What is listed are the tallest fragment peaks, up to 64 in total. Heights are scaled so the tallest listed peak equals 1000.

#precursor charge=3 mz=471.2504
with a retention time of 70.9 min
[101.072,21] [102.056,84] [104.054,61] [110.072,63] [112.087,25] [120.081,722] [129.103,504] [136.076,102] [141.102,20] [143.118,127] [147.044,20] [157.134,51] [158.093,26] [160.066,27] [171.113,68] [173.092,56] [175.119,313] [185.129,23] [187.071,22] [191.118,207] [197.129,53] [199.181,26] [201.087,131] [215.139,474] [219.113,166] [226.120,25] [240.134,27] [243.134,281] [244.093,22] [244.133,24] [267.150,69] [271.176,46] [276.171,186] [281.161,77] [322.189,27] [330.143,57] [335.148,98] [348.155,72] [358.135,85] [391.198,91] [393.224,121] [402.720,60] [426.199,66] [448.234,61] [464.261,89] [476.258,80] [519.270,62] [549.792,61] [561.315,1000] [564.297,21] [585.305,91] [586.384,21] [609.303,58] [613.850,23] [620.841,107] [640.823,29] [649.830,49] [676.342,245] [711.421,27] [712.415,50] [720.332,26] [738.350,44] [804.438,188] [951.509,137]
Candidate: IEAFFKDPAAFR - 99%
Mods: none | Mass error: -0.2 ppm | Share of listed intensity explained: 71% | Bonds covered: 11 of 11 | Observed mass: 1410.729 Da
Explained peaks: Imm-E = 102.056 | Imm-R-NH3 = 112.087 | Imm-F = 120.081 | y1-NH3 = 158.093 | internal EA-CO = 173.092 | y1 = 175.119 | internal AF-CO = 191.118 | internal EA = 201.087 | a2 = 215.139 | internal AF = 219.113 | internal PAA = 240.134 | b2 = 243.134 | internal FK = 276.171 | y5++ = 281.161 | y2 = 322.189 | internal EAF-H2O = 330.143 | internal EAF = 348.155 | internal FKD = 391.198 | y3 = 393.224 | y7++ = 402.720 | y4 = 464.261 | y8++ = 476.258 | y9++ = 549.792 | y5 = 561.315 | y10++ = 585.305 | y11-H2O++ = 640.823 | y11++ = 649.830 | y6 = 676.342 | y7 = 804.438 | y8 = 951.509

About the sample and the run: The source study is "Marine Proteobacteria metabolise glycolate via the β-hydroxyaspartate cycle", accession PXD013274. Biological source: Paracoccus denitrificans PD1222. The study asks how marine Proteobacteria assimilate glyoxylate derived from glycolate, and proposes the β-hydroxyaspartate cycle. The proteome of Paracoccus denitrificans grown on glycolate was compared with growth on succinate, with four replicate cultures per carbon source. The sample: strain: PD1222; material: cells; time: mid-exponential phase; extract: SDS lysate, tryptic peptides (SP3). The protease here was trypsin. Tandem mass spectra were obtained on Q Exactive.